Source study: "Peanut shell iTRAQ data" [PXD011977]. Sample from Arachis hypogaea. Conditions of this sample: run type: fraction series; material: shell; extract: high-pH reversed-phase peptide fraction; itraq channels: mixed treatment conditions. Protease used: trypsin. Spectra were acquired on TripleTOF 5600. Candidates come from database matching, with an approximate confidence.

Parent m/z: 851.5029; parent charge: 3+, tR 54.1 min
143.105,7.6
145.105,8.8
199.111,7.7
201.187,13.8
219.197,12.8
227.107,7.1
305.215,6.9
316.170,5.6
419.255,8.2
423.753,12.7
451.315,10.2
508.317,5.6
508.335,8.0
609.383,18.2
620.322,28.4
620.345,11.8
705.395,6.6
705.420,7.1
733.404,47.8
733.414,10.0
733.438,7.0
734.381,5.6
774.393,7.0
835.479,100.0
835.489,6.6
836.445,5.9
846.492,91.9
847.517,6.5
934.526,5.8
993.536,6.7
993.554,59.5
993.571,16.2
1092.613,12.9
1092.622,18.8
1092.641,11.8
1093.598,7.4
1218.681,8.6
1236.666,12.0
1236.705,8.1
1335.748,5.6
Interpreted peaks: 451.315 (y1) | 508.335 (y2) | 609.383 (y3) | 835.479 (y5) | 620.322 (b3) | 733.414 (b4) | 846.492 (b5) | 993.571 (b6) | 1092.641 (b7) | 1236.705 (b9) | 1335.748 (b10) | 1218.681 (b9-H2O) | 705.420 (a4)
Top candidate: (itraq8)-SNNLLFVSGVLGLVPETGK(itraq8)
Confidence in the match: almost certain
PTMs: an iTRAQ 8-plex tag on the N-terminus and an iTRAQ 8-plex tag on K19 | Molecular formula: C102[13C]14H194N28[15N]2O33 | Monoisotopic mass: 2551.4835 Da | Error: +1.3 ppm | Share of listed intensity explained: 50% | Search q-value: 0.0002 | Neutral mass: 2551.487 Da | Order taken from the database: S1-N3, S8-G9, L11-V14, P15-E16